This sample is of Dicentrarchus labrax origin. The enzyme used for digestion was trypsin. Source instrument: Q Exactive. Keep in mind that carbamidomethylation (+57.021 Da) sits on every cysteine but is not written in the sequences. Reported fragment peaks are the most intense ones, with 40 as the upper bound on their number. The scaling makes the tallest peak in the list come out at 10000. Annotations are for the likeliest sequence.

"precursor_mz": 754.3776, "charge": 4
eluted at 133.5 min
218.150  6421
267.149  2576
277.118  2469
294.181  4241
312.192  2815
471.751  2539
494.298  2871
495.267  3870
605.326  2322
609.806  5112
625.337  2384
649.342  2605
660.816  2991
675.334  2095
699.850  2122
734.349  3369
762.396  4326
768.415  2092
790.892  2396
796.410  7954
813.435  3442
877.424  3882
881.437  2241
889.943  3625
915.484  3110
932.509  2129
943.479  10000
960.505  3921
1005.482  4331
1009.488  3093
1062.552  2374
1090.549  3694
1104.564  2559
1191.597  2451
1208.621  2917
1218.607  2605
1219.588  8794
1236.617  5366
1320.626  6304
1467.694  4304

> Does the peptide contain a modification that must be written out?
No, none.

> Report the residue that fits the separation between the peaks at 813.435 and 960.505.
A gap of 147.070 fits phenylalanine (F), residue mass 147.068.

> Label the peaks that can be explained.
* 218.15 = y2
* 277.12 = internal FE
* 294.18 = internal PTL-H2O
* 312.19 = internal PTL
* 471.75 = b8-H2O^2
* 494.30 = y4
* 495.27 = b4-NH3
* 609.81 = b10-H2O^2
* 625.34 = y5
* 649.34 = b6-NH3
* 660.82 = y11^2
* 675.33 = internal PTLFTD
* 734.35 = y12^2
* 762.40 = y6
* 790.89 = y13^2
* 796.41 = b7-NH3
* 813.44 = b7
* 877.42 = y7
* 881.44 = y15-NH3^2
* 889.94 = y15^2
* 932.51 = a8
* 943.48 = b8-NH3
* 960.51 = b8
* 1005.48 = y8
* 1090.55 = b9-NH3
* 1208.62 = a10
* 1218.61 = b10-H2O
* 1219.59 = y10
* 1236.62 = b10
* 1320.63 = y11
* 1467.69 = y12

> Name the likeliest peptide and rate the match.
QVQRPGFFFEPTLFTDVQDHMYIAK
Confidence: very strong, 99%